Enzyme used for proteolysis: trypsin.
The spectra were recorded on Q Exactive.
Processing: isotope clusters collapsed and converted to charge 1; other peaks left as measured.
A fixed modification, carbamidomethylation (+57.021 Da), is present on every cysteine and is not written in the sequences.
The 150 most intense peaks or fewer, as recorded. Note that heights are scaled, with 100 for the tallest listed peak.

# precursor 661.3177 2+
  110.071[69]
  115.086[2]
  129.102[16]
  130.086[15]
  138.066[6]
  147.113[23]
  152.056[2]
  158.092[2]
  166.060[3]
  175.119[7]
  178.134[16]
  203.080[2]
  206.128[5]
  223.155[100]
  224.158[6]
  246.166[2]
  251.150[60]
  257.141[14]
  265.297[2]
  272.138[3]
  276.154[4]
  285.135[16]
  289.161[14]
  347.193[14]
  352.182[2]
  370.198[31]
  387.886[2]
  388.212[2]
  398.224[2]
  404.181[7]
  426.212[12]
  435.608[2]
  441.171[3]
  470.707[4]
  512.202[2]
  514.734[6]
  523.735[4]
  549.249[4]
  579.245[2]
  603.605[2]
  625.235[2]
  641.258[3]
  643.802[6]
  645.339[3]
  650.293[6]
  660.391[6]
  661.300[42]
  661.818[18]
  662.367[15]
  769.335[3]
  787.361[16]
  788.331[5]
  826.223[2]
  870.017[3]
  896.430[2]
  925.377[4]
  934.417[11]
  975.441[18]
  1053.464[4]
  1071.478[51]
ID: HIHFHTSDAEK (almost certain)
Calculated monoisotopic mass: 1320.6211 Da
Neutral mass: 1320.621 Da
Residues whose order the peaks leave open: H1-I2, S7-D8
Peak annotations:
110.071: imm(H)
129.102: y1-H2O
130.086: y1-NH3
147.113: y1
223.155: a2
224.158: a2 iso1
251.150: b2
257.141: int HF-CO
276.154: y2
285.135: int HF
347.193: y3
370.198: b3-H2O
388.212: b3
441.171: int HTSD
514.734: b9-H2O^2
523.735: b9^2
549.249: y5
650.293: y6
769.335: y7-H2O
787.361: y7
934.417: y8
975.441: b8
1053.464: y9-H2O
1071.478: y9